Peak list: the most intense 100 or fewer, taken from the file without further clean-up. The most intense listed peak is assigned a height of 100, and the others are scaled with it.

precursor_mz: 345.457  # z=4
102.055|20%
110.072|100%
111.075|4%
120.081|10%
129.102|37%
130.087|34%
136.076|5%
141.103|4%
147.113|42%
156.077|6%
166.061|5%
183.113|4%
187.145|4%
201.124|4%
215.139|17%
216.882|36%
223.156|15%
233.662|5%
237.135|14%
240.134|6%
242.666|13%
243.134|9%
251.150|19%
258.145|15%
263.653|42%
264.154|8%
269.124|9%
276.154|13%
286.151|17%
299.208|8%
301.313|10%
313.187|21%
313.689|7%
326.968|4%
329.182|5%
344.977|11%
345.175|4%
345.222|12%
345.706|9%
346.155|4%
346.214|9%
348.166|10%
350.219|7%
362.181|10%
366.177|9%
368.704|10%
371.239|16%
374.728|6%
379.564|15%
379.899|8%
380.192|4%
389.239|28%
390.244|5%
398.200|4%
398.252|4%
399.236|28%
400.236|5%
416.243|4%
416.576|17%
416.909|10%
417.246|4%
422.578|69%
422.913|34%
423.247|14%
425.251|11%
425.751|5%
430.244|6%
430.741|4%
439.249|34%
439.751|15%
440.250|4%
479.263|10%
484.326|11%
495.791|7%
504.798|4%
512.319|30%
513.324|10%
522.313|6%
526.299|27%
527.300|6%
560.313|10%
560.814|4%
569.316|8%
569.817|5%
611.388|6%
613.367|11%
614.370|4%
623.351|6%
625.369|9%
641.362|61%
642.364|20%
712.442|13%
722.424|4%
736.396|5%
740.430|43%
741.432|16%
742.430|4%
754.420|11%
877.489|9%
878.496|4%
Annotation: 147.113 = y1+, 276.154 = y2+, 389.239 = y3+, 526.299 = y4+, 263.653 = y4++, 625.369 = y5+, 313.187 = y5++, 379.564 = y9+++, 422.578 = y10+++, 243.134 = b2+, 399.236 = b3+, 512.319 = b4+, 495.791 = b8++, 129.102 = y1-H2O+, 130.087 = y1-NH3+, 258.145 = y2-H2O+, 736.396 = y6-H2O+, 368.704 = y6-H2O++, 215.139 = a2+, 371.239 = a3+, 484.326 = a4+, 223.156 = HI-CO internal, 237.135 = VH internal, 251.150 = HI internal, 286.151 = ER internal, 348.166 = EVH-H2O internal, 350.219 = VHI internal, 362.181 = HIE-H2O internal, 366.177 = EVH internal, 380.192 = HIE internal, 479.263 = IEVH internal, 102.055 = Imm-E, 110.072 = Imm-H, 111.075 = Imm-H M+1, 264.154 = y4++ M+1, 313.689 = y5++ M+1, 379.899 = y9+++ M+1, 390.244 = y3+ M+1, 400.236 = b3+ M+1, 422.913 = y10+++ M+1, 423.247 = y10+++ M+2, 513.324 = b4+ M+1, 527.300 = y4+ M+1
Sequence: LERIIEVHIEK
ID confidence: 99%
PTMs: none
Chemical formula: C62H107N17O18
Calculated mass: 1377.7980 Da
Intensity explained: 59%
Cleavages seen: 9 of 10
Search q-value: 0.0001
Protein match: 480-kDa ankyrinG (Ank3, W6PPR4)
Organism: Mus musculus
Observed mass: 1377.799 Da
Stretches of unproven order: I5-E6

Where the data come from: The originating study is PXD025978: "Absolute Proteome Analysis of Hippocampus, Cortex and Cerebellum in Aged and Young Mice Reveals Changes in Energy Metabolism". The sample material stems from Mus musculus. Recorded for this sample: strain: C57BL/10J; extract: SDS lysate, MED FASP LysC and trypsin digest. The proteins were cleaved with trypsin. The instrument was Q Exactive HF, and the fragmentation method was HCD.